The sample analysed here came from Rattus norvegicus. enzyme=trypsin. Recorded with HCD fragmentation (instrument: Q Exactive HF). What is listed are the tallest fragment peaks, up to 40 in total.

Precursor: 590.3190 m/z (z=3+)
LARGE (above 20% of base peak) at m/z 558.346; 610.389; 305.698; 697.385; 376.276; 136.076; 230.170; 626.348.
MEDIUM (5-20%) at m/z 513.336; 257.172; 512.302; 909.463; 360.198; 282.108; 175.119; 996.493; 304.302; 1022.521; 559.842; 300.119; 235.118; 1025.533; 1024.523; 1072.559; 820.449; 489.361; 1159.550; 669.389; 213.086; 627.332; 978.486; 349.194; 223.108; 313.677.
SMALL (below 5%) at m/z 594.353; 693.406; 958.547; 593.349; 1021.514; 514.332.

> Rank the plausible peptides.
[+229.1629]-GPQNAPDSYPHK[+229.1629] [0.99]

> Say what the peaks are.
y1 +K[+229.1629] 376.276
y2 +H 513.336
y2^2+ 257.172
y3 +P 610.389
y3^2+ 305.698
y7 1072.559
b3 +[+229.1629]-GPQ 512.302
b4 +N 626.348
b5 +A 697.385
b7 +PD 909.463
b8 +S 996.493
b9 +Y 1159.550
b8-H2O 978.486
a5 669.389
PD internal 213.086
PH internal 235.118
PDS-H2O internal 282.108
PDS internal 300.119
imm Y 136.076
tag ion 230.170

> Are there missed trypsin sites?
It has none.

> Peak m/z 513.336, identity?
The ion y2 gives the peak at m/z 513.336; it corresponds to the last 2 residues (HK), charge 1+.

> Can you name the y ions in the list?
y1, y2, y3 and y7.